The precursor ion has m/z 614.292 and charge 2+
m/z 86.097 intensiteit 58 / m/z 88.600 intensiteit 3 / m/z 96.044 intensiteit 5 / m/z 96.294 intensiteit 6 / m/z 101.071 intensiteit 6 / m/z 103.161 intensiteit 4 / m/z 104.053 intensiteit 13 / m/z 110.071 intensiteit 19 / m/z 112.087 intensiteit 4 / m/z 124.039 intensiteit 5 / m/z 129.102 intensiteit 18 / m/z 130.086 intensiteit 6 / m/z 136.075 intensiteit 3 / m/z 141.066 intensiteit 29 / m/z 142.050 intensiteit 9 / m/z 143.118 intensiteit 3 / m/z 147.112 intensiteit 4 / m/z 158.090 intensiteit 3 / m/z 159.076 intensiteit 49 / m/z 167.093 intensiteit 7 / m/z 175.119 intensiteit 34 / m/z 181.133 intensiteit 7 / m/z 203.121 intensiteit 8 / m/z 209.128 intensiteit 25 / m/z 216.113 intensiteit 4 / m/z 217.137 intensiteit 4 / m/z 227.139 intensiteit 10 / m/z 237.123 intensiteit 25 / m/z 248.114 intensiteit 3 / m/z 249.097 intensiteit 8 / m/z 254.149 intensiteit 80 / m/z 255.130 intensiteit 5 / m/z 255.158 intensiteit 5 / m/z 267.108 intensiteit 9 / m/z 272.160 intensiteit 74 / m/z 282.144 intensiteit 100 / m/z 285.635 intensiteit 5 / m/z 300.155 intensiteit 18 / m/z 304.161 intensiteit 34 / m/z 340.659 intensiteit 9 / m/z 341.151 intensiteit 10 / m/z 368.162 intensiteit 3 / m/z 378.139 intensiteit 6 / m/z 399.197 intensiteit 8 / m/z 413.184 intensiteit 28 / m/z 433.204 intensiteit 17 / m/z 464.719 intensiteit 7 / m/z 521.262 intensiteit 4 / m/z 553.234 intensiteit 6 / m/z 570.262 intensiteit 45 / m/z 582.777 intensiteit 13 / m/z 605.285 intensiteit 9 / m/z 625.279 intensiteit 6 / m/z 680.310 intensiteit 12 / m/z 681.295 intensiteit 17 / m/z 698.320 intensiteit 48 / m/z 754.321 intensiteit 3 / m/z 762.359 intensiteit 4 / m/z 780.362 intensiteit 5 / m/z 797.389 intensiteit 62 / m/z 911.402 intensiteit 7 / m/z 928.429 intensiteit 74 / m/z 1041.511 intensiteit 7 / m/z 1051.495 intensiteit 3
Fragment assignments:
* 175.119 = y1 +R
* 304.161 = y2 +E
* 433.204 = y3 +E
* 570.262 = y4 +H
* 285.635 = y4 2+
* 698.320 = y5 +Q
* 797.389 = y6 +V
* 399.197 = y6 2+
* 928.429 = y7 +M
* 464.719 = y7 2+
* 1041.511 = y8 +L
* 521.262 = y8 2+
* 300.155 = b2 +(+57.02)-EL
* 158.090 = y1-NH3
* 553.234 = y4-NH3
* 680.310 = y5-H2O
* 681.295 = y5-NH3
* 340.659 = y5-H2O 2+
* 341.151 = y5-NH3 2+
* 780.362 = y6-NH3
* 911.402 = y7-NH3
* 282.144 = b2-H2O
* 413.184 = b3-H2O
* 159.076 = a1
* 272.160 = a2
* 605.285 = precursor-H2O 2+
* 249.097 = int(HE-H2O)
* 267.108 = int(HE)
* 86.097 = imm(L/I)
* 101.071 = imm(Q)
* 104.053 = imm(M)
* 110.071 = imm(H)
* 112.087 = imm(R-NH3)
Proposed sequence: (+57.02)-ELMVQHEER
Probability: 0.60
Other candidates: E(+57.02)LMVQHEER (0.25)
Same sequence; the site is what is uncertain.
Source protein: Cytochrome bd-I ubiquinol oxidase subunit 1 (cydA, P0ABJ9)
Location: 309-317
Organism: Escherichia coli

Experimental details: Organism(s): Escherichia coli. Enzyme: trypsin. Instrument: Q Exactive; fragmentation: HCD.